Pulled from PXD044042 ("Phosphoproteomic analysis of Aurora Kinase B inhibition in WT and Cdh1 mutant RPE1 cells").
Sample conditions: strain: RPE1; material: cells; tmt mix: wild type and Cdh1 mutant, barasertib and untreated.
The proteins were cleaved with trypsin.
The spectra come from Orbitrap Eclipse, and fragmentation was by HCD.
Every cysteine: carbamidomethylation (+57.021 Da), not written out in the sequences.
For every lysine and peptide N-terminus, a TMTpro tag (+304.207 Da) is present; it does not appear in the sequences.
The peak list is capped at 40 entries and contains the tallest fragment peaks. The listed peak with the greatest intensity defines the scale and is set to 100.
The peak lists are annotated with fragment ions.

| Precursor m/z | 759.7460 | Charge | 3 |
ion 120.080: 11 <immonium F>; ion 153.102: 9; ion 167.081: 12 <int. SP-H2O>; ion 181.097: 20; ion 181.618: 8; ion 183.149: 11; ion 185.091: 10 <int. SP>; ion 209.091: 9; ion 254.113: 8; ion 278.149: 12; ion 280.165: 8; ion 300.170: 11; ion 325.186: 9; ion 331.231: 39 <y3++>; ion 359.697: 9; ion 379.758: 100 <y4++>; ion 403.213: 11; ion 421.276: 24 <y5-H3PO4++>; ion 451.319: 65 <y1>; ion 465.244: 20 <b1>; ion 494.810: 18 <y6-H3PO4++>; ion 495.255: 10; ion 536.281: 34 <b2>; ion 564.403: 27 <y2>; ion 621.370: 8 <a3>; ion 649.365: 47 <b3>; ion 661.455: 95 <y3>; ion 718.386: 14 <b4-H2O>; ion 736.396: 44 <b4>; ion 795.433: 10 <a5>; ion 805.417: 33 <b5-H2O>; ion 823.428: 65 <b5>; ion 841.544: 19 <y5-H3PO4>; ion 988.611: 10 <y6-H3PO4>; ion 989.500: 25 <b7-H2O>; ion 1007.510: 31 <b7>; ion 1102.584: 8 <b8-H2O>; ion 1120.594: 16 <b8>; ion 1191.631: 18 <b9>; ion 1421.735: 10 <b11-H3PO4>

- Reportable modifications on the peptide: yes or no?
  Yes, specifically phosphorylation on T11.

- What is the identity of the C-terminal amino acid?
  It is lysine (K).

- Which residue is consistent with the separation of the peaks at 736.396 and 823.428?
  Difference 87.032, in line with serine (S) (residue mass 87.032).

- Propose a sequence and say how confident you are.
  1) CALSSPSLAFT(+79.97)PPIK (confidence 99%)

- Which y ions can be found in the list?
  y1, y2, y3 and y4.

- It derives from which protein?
  Nucleoporin NUP35 (NUP35, Q8NFH5), residues 255 to 269.

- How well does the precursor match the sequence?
  Referenced to the computed m/z of 759.7452, the error is +1.1 ppm.